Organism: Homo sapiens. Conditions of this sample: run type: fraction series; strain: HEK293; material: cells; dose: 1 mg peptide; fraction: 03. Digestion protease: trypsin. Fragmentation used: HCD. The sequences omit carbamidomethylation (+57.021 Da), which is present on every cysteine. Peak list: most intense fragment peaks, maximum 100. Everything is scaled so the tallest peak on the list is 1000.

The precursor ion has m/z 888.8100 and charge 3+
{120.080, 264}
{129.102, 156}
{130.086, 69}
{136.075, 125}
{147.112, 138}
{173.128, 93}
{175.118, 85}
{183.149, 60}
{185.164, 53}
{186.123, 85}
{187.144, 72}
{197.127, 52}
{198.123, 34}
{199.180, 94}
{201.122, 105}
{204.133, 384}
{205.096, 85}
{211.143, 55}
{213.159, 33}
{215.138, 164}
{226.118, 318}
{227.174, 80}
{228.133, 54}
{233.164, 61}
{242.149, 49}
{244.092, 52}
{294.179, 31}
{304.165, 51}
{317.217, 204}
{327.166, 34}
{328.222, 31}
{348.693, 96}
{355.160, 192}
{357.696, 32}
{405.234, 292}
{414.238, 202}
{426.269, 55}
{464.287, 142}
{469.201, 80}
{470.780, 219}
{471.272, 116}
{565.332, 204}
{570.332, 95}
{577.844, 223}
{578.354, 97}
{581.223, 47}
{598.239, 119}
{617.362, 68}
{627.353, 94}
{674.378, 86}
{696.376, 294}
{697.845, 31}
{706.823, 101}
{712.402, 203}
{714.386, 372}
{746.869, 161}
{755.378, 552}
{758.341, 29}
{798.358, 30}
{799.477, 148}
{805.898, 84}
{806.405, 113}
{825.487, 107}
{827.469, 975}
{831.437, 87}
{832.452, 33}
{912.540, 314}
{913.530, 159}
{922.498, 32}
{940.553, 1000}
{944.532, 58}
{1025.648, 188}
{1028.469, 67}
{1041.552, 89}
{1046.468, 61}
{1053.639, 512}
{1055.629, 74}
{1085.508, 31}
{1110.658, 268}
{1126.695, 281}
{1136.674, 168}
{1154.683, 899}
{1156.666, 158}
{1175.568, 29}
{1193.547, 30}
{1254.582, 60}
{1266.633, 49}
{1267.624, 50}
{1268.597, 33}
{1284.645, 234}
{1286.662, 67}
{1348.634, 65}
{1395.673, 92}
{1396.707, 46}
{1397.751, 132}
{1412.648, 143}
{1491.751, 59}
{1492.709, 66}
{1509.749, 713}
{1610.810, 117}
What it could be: {"RVTNVGSLLLTPQENESLFTFLGK at M+1": "fairly high, 90%"}
Modifications: none | Molecular formula: C120H195N31O37 | Calculated mass: 2662.4330 Da | Explained intensity: 79% | Source protein: Actin nucleation-promoting factor WASL (WASL, O00401) | Residues: 13-36 | Species: Homo sapiens | Neutral mass: 2663.408 Da (M+1 peak)
Fragment annotation: 147.112 [y1+]; 204.133 [y2+]; 317.217 [y3+]; 464.287 [y4+]; 565.332 [y5+]; 712.402 [y6+]; 825.487 [y7+]; 1041.552 [y9+]; 1284.645 [y11+]; 1509.749 [y13+]; 755.378 [y13++]; 1610.810 [y14+]; 805.898 [y14++]; 471.272 [b4+]; 570.332 [b5+]; 627.353 [b6+]; 714.386 [b7+]; 357.696 [b7++]; 827.469 [b8+]; 414.238 [b8++]; 940.553 [b9+]; 470.780 [b9++]; 1053.639 [b10+]; 1154.683 [b11+]; 577.844 [b11++]; 129.102 [y1-H2O+]; 130.086 [y1-NH3+]; 186.123 [y2-H2O+]; 1266.633 [y11-H2O+]; 1267.624 [y11-NH3+]; 1395.673 [y12-NH3+]; 697.845 [y12-H2O++]; 1491.751 [y13-H2O+]; 1492.709 [y13-NH3+]; 746.869 [y13-NH3++]; 120.080 [b2-NH3++]; 696.376 [b7-H2O+]; 348.693 [b7-H2O++]; 405.234 [b8-H2O++]; 1136.674 [b11-H2O+]; 617.362 [b12-H2O++]; 799.477 [a8+]; 1025.648 [a10+]; 1126.695 [a11+]; 173.128 [VT-CO internal]; 187.144 [LT-CO internal]; 197.127 [LT-H2O internal]; 198.123 [PQ-CO internal]; 199.180 [LL-CO internal]; 201.122 [VT internal]; 215.138 [LT internal]; 226.118 [PQ internal]; 227.174 [LL internal]; 244.092 [EN internal]; 327.166 [TPQ internal]; 328.222 [LLT internal]; 355.160 [PQE internal]; 469.201 [PQEN internal]; 806.405 [y14++ 13C]